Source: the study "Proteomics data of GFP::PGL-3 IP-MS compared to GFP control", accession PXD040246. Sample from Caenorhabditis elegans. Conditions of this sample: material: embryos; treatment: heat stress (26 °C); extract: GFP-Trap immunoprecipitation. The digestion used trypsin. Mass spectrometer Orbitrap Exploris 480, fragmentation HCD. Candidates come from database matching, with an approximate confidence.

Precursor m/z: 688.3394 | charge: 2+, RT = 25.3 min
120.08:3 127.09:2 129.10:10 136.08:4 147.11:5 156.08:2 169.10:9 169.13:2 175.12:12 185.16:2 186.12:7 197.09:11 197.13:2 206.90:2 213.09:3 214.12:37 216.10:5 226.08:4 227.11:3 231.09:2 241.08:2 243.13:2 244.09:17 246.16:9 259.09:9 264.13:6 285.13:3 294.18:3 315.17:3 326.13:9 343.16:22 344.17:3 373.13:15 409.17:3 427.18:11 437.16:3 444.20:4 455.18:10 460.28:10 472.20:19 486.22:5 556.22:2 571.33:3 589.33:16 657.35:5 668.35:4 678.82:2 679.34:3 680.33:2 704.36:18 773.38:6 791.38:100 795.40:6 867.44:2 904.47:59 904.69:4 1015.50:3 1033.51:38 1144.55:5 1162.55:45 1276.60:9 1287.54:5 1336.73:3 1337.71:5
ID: VNEEISDETIAR (99%)
Formula: C56H94N16O24
Calculated mass: 1374.6627 Da
Mass error: +1.1 ppm
Cleavages seen: 10 of 11
Protein: Uncharacterized protein (C33D9.13, C6KRJ1)
Location: 309-320
Protein's organism: Caenorhabditis elegans
Order not shown by the fragments: T9-I10
Interpreted peaks: y7 (791.38), y8 (904.47), y10 (1162.55), y9 (1033.51), b2 (214.12), b3 (343.16), b4 (472.20), y6 (704.36), internal NE (244.09), y5 (589.33), internal NEE (373.13), y1 (175.12), b2-17 (197.09), b4-17 (455.18), y4 (460.28), internal EE (259.09), b3-17 (326.13), y2 (246.16), y11 (1276.60), a2 (186.12), internal NEEI (486.22), internal NE-28 (216.10), y10-18 (1144.55), internal NE-18 (226.08), a4 (444.20), y9-18 (1015.50), a3 (315.17), y6-17(2+) (344.17), internal ET-18 (213.09), internal EE-18 (241.08), internal EI (243.13), internal ET (231.09)